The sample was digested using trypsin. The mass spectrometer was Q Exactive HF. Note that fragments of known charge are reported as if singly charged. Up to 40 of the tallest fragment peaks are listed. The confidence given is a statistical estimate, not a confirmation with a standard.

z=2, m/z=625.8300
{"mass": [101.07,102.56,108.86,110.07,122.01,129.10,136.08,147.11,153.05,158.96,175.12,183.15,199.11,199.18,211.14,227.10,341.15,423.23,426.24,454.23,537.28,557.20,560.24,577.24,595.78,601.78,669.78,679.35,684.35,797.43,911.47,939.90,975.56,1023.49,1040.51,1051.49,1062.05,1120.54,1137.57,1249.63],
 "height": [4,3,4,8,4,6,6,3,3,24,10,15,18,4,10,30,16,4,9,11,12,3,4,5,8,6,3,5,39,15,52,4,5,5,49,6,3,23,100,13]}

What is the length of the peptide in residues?
A total of 10 residues.

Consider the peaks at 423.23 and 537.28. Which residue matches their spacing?
gap=114.05; residue=asparagine (N); residue mass=114.04

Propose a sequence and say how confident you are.
IPENLFNFTR (confidence 99%)

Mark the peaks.
175.12 [y1] | 183.15 [a2] | 199.11 [PE-CO internal] | 211.14 [b2] | 227.10 [PE internal] | 341.15 [PEN internal] | 423.23 [y3] | 426.24 [a4] | 454.23 [b4] | 537.28 [y4] | 684.35 [y5] | 797.43 [y6] | 911.47 [y7] | 1023.49 [y8-NH3] | 1040.51 [y8] | 1120.54 [y9-NH3] | 1137.57 [y9]

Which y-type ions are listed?
y1, y3, y4, y5, y6, y7, y8 and y9.

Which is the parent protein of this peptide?
Putative glycosyltransferase (NCAV_0102, A0A2K5ANU1), residues 82 to 91.